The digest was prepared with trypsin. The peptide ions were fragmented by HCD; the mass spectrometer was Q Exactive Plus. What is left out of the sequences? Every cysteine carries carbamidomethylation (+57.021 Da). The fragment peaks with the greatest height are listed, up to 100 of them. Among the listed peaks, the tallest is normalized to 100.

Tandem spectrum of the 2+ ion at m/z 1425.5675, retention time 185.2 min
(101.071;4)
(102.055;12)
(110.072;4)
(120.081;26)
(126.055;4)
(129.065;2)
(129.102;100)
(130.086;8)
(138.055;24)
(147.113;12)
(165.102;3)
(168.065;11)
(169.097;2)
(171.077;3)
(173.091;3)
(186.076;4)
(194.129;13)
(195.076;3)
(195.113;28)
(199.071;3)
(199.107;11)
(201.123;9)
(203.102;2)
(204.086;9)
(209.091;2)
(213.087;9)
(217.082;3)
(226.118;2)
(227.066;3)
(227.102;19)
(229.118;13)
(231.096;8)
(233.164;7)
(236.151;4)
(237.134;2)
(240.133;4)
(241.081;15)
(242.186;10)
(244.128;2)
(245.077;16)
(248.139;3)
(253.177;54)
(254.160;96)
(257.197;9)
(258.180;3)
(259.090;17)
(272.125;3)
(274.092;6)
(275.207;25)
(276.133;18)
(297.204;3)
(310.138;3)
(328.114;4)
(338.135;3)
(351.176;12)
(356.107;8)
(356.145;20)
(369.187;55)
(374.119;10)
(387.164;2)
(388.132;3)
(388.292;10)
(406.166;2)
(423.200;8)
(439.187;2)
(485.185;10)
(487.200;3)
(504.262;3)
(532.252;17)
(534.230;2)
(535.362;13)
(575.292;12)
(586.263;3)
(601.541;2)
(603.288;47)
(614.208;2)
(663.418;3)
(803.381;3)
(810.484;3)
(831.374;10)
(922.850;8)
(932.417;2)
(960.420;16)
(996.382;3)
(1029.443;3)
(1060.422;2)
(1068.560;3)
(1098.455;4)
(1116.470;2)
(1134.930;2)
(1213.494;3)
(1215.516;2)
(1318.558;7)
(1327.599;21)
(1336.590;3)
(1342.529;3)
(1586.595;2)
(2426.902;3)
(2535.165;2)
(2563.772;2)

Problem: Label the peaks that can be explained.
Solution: y1 147.11, y2 275.21, y3 388.29, y4 535.36, y5 663.42, y6 810.48, y8 1068.56, b2 254.16, b3 369.19, b4 532.25, b5 603.29, b7 831.37, b8 960.42, y1-H2O 129.10, y1-NH3 130.09, y2-H2O 257.20, y2-NH3 258.18, b2-H2O 236.15, b2-NH3 237.13, b3-H2O 351.18, b5-NH3 586.26, b9-H3PO4 1029.44, a5 575.29, a7 803.38, int DEE-H2O 356.11, int DEE 374.12, int FQF 423.20, imm. Q 101.07, imm. E 102.06, imm. F 120.08

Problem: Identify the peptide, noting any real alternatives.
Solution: RPDYAPMES[Phospho]S[Phospho]DEEDEEFQFIKK
Confidence in the match: near certain
Alternative assignments: none

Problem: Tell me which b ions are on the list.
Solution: b2, b3, b4, b5, b7 and b8.

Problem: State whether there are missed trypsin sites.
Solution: It contains 1, located after K21.

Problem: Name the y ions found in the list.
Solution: y1, y2, y3, y4, y5, y6 and y8.

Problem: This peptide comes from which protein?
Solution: Microfibrillar-associated protein 1 (MFAP1, P55081), residues 44 to 65.